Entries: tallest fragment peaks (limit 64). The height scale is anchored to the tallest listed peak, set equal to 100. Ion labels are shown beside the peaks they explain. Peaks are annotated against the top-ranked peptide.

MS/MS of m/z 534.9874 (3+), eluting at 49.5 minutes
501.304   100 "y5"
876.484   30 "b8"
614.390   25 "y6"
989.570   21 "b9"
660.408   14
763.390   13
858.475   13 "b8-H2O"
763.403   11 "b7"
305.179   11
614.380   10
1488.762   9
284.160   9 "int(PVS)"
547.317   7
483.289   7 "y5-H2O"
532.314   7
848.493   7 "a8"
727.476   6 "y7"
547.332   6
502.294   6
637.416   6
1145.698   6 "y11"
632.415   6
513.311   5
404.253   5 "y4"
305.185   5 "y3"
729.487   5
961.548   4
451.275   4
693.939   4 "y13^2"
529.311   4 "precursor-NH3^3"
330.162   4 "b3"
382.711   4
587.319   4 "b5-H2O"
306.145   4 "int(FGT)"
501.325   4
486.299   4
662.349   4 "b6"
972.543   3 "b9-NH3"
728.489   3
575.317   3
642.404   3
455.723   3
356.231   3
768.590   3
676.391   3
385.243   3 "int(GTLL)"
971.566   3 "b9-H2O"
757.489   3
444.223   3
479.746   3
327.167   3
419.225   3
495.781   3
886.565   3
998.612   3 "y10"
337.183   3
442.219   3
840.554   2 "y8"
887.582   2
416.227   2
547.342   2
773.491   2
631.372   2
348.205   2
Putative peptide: SELKFGTLLIPVSAK
Est. probability: 99%
PTMs: none
Chemical formula: C75H127N17O21
Theoretical neutral mass: 1601.9392 Da
Precursor mass error: +0.7 ppm
Matched intensity: 61%
Neutral mass: 1601.940 Da
Order not fixed by the main ion series: S1-E2, S13-K15

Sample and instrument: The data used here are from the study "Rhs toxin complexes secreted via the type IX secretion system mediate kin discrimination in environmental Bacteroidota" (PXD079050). The sample was taken from Chryseobacterium nematophagum. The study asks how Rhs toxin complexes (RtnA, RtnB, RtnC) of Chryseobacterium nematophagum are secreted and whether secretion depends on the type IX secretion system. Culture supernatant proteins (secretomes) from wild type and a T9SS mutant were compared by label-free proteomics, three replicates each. Recorded for this sample: material: culture supernatant (secreted proteins); time: overnight culture; extract: TCA precipitation. The protein sample was treated with trypsin for digestion. What were the spectra measured on? timsTOF HT.